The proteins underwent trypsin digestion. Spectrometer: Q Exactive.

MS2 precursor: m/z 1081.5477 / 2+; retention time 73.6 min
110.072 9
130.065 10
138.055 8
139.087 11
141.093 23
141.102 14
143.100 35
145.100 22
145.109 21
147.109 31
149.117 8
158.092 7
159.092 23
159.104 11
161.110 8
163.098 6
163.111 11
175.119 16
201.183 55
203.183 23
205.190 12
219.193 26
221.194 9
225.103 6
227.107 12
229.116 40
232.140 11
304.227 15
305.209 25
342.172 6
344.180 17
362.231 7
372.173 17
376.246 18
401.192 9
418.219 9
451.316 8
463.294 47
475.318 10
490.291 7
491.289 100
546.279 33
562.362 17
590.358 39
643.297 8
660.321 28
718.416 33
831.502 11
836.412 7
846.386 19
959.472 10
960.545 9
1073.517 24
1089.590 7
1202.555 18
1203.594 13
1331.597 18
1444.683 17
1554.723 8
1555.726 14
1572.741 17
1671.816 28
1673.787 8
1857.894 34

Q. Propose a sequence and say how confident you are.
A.
1. [+304.2054]-WVQLEENLGENGAWGR: confident, 99%

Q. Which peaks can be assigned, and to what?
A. [(491.289, "b1"), (463.294, "a1"), (590.358, "b2"), (546.279, "y5"), (718.416, "b3"), (1671.816, "y15"), (660.321, "y6"), (1073.517, "y10"), (159.092, "imm. W"), (846.386, "y8"), (1202.555, "y11"), (1331.597, "y12"), (1444.683, "y13"), (562.362, "a2"), (1572.741, "y14"), (175.119, "y1"), (1555.726, "y14-17"), (232.140, "y2"), (831.502, "b4"), (959.472, "y9"), (418.219, "y3"), (401.192, "y3-17"), (960.545, "b5"), (643.297, "y6-17"), (1554.723, "y14-18"), (836.412, "y15^2"), (158.092, "y1-17"), (1089.590, "b6")]